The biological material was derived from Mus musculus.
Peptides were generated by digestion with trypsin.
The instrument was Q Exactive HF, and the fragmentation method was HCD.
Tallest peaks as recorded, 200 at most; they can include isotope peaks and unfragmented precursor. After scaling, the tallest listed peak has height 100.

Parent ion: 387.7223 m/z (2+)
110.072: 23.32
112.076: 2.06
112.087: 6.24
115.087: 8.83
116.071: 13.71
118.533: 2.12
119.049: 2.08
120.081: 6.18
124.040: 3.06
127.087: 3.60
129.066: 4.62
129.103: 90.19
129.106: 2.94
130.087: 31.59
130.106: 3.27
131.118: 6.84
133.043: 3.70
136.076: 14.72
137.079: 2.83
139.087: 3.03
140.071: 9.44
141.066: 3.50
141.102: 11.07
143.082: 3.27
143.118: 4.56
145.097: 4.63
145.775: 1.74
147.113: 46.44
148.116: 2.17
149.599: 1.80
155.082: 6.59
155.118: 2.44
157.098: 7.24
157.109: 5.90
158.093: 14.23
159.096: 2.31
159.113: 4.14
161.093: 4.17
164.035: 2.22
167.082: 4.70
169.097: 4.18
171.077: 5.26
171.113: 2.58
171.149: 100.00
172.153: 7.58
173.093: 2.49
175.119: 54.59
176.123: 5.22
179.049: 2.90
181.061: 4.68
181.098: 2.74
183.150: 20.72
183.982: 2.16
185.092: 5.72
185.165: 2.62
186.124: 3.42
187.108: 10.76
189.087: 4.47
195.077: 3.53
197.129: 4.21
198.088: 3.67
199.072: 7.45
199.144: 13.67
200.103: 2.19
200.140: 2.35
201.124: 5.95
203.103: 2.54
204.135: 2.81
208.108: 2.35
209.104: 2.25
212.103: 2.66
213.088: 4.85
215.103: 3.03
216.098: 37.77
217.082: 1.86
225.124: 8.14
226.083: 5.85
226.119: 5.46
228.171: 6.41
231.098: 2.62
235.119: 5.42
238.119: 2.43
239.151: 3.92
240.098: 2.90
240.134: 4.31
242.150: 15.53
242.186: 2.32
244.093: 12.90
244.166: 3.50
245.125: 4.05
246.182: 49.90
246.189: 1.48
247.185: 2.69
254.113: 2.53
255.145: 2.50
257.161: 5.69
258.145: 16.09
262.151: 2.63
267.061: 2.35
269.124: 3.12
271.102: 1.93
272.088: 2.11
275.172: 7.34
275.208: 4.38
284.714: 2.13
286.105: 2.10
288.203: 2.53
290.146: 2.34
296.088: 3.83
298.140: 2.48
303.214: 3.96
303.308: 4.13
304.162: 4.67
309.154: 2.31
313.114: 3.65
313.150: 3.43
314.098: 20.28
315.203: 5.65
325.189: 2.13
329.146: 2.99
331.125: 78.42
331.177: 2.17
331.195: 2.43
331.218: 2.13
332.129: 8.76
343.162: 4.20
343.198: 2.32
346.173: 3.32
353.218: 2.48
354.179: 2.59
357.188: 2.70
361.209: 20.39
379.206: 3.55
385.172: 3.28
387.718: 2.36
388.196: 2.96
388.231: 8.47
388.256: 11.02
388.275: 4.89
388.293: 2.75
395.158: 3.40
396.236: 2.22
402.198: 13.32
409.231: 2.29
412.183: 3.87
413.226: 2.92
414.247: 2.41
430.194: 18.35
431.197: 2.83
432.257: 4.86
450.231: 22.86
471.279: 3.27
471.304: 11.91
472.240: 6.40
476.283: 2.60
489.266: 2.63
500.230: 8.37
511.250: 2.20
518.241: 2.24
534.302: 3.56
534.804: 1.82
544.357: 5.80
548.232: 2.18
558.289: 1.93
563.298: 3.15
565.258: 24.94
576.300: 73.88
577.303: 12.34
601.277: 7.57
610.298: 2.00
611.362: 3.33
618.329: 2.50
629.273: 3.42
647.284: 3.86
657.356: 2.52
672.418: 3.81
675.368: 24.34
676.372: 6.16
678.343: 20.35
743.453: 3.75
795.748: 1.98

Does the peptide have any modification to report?
No reportable modification.

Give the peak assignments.
129.10 [y1-H2O]; 130.09 [y1-NH3]; 130.11 [y1-H2O iso1]; 147.11 [y1]; 148.12 [y1 iso1]; 171.15 [a2]; 172.15 [a2 iso1]; 199.14 [b2]; 228.17 [y2-H2O]; 246.18 [y2]; 247.19 [y2 iso1]; 313.11 [internal-SQD-H2O]; 331.13 [internal-SQD]; 343.16 [internal-QDV]; 343.20 [y3-H2O]; 361.21 [y3]; 379.21 [parent-NH3++]; 430.19 [internal-VSQD]; 431.20 [internal-VSQD iso1]; 472.24 [y4-NH3]; 489.27 [y4]; 511.25 [b5-H2O]; 558.29 [y5-H2O]; 576.30 [y5]; 577.30 [y5 iso1]; 657.36 [y6-H2O]; 675.37 [y6]; 676.37 [y6 iso1]

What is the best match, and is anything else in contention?
1) VVSQDVK | 0.95

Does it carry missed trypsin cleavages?
Missed sites: 0.